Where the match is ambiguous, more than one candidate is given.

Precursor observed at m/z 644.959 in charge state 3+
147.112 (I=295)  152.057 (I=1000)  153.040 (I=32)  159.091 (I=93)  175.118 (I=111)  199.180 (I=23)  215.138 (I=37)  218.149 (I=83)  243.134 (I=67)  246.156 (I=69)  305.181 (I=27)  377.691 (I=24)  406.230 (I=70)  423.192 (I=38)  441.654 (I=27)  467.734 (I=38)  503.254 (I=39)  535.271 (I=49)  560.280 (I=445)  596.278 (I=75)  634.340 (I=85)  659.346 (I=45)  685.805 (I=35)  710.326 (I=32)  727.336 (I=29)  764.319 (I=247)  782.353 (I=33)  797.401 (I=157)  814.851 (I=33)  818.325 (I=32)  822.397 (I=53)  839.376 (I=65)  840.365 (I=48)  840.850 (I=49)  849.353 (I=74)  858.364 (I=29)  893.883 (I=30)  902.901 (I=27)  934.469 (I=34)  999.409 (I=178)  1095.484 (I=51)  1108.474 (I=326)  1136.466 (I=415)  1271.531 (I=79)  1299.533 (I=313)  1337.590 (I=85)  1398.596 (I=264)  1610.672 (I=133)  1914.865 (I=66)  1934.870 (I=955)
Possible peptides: {"[Gln->pyro-Glu]-QRAEQWGC[Carbamidomethyl]HYVETSAK": "very high, 99%"}
PTMs: cyclisation to pyroglutamate on the N-terminus and carbamidomethylation on C8
Chemical formula: C83H121N25O27S
Intensity explained: 50%
From protein: small monomeric GTPase (ral-1, H2L0Q6)
Location: 189-204
Peaks accounted for:
147.112  y1
218.149  y2
305.181  y3
406.230  y4
535.271  y5
634.340  y6
797.401  y7
934.469  y8
467.734  y8 2+
1337.590  y11
596.278  b5
782.353  b6
839.376  b7
999.409  b8
1136.466  b9
1299.533  b10
1398.596  b11
764.319  b12 2+
814.851  b13 2+
858.364  b14 2+
893.883  b15 2+
902.901  y15-NH3 2+
1610.672  b13-H2O
849.353  b14-H2O 2+
1108.474  a9
1271.531  a10
159.091  W immonium

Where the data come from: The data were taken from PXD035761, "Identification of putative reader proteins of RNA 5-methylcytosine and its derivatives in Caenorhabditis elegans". The origin of the sample is Caenorhabditis elegans. Conditions of this sample: material: whole worm lysate, RNA bait pulldown; time: gravid adult; medium: NGM plates with E. coli HB101. The protease used was trypsin. MS used: Q Exactive. Peaks come from MaxQuant's processed lists, in which most multiply charged fragments are given as 1+.